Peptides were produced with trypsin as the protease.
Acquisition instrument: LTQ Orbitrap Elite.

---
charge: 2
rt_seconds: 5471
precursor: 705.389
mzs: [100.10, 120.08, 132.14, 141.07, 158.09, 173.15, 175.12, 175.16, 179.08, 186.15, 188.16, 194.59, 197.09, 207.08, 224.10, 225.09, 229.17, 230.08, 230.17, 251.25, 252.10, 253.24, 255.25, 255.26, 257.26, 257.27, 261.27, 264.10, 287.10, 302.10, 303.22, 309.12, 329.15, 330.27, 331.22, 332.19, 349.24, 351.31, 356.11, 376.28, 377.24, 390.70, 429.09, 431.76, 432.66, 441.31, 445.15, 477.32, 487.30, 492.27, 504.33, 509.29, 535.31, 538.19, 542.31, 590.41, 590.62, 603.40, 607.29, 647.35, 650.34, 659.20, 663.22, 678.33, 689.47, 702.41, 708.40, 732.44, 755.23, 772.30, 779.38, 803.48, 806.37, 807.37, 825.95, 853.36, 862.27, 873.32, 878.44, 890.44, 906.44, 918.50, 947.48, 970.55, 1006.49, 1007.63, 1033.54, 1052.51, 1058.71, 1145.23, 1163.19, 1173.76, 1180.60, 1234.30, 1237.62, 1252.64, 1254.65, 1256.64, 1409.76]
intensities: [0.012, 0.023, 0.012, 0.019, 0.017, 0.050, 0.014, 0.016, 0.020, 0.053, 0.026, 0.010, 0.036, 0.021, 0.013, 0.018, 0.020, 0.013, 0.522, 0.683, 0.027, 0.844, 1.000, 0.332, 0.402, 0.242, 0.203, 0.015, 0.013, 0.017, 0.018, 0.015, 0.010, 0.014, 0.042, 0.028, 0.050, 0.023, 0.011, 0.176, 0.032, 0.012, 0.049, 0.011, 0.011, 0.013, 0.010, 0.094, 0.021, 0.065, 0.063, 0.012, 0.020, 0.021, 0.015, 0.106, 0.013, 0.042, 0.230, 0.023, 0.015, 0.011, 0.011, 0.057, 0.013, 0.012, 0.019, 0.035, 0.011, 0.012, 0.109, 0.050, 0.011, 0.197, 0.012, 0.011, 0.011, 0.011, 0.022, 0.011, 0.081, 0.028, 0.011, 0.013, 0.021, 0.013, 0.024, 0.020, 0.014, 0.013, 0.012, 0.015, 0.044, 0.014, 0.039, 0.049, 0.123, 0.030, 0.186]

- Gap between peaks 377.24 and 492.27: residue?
  It works out to 115.03, which fits aspartate (D) (residue mass 115.03).

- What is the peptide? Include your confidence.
  1. (tmt)-FDDAEVQK(tmt) (confident)

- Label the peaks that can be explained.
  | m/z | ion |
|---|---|
| 120.08 | imm. F |
| 230.17 | cleaved tag |
| 349.24 | a1 |
| 376.28 | y1 |
| 377.24 | b1 |
| 487.30 | y2-NH3 |
| 492.27 | b2 |
| 504.33 | y2 |
| 603.40 | y3 |
| 607.29 | b3 |
| 650.34 | a4 |
| 678.33 | b4 |
| 732.44 | y4 |
| 779.38 | a5 |
| 803.48 | y5 |
| 807.37 | b5 |
| 906.44 | b6 |
| 918.50 | y6 |
| 1033.54 | y7 |
| 1409.76 | p |

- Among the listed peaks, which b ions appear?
  b1, b2, b3, b4, b5 and b6.